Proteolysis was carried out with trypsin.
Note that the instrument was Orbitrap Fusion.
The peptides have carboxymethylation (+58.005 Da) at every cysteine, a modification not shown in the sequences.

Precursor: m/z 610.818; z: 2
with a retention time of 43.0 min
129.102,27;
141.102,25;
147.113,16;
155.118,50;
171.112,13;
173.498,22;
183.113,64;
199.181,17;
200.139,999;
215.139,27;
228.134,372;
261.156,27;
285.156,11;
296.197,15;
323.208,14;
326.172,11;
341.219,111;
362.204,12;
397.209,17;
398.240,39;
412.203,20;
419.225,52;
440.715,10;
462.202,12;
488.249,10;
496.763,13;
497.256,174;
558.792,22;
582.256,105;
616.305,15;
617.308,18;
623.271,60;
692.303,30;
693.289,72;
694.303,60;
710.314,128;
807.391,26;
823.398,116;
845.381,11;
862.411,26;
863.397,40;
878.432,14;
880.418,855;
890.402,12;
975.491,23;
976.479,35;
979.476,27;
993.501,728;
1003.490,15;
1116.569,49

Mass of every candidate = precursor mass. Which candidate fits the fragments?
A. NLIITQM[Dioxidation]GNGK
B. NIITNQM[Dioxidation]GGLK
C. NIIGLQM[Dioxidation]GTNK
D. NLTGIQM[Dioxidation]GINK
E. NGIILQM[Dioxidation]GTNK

It is C, NIIGLQM[Dioxidation]GTNK. Compare the matched b and y ions: 7 for A, 7 for B, 15 for C, 5 for D and 10 for E.

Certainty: 90%
Peak annotations:
y1 147.113
y2 261.156
y3 362.204
y4 419.225
y5 582.256
y6 710.314
y7 823.398
y7^2 412.203
y8 880.418
y8^2 440.715
y9 993.501
y9^2 497.256
b2 228.134
b3 341.219
b4 398.240
y1-H2O 129.102
y6-H2O 692.303
y6-NH3 693.289
y8-H2O 862.411
y8-NH3 863.397
y9-H2O 975.491
y9-NH3 976.479
y9-H2O^2 488.249
b3-H2O 323.208
a2 200.139
IG internal 171.112
GLQM[Dioxidation] internal 462.202